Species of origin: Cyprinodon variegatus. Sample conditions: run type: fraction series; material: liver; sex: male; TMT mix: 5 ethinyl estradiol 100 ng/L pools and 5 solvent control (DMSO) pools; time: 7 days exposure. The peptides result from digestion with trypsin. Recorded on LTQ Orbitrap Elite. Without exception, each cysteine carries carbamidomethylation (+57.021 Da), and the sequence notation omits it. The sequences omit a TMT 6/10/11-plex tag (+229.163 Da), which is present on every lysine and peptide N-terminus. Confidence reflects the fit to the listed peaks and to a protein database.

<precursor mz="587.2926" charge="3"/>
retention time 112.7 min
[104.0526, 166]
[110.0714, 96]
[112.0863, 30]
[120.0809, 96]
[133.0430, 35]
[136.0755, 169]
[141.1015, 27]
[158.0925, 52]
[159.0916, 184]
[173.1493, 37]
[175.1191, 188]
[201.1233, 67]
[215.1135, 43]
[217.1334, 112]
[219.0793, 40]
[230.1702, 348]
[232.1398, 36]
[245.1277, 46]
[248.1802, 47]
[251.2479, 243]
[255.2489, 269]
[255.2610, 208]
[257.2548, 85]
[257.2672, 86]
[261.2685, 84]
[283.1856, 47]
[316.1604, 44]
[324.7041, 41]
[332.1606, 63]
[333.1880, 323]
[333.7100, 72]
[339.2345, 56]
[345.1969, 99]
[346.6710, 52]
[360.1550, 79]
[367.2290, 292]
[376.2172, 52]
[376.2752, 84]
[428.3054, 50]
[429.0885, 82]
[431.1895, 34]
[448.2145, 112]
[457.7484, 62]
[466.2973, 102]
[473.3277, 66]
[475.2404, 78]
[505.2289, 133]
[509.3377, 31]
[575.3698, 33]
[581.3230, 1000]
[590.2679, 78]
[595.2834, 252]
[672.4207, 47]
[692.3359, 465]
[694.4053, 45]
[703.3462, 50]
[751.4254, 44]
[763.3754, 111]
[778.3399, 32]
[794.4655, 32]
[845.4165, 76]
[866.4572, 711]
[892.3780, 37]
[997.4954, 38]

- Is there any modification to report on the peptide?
  None to report.

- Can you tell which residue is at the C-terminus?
  That is arginine (R).

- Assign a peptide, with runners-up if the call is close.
    HVDIGDMAPFDTGR, 0.99

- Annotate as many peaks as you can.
  imm. M at 104.0526; imm. H at 110.0714; imm. R-17 at 112.0863; imm. F at 120.0809; y1-17 at 158.0925; y1 at 175.1191; y2-17 at 215.1135; int(PF-28) at 217.1334; tag ion at 230.1702; y2 at 232.1398; int(PF) at 245.1277; y3-17 at 316.1604; y3 at 333.1880; a1 at 339.2345; y6^2 at 346.6710; int(PFD) at 360.1550; b1 at 367.2290; b5^2 at 376.2172; y4-17 at 431.1895; y4 at 448.2145; b2 at 466.2973; y9^2 at 505.2289; b3 at 581.3230; y5 at 595.2834; y6 at 692.3359; b4 at 694.4053; b5 at 751.4254; y7 at 763.3754; b6 at 866.4572; b7 at 997.4954

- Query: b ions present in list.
  b1, b2, b3, b4, b5, b6 and b7.

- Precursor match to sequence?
  m/z calculated: 587.2927. Resulting error: -0.1 ppm.

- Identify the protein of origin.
  malate synthase (A0A3Q2C8C9), residues 86 to 99.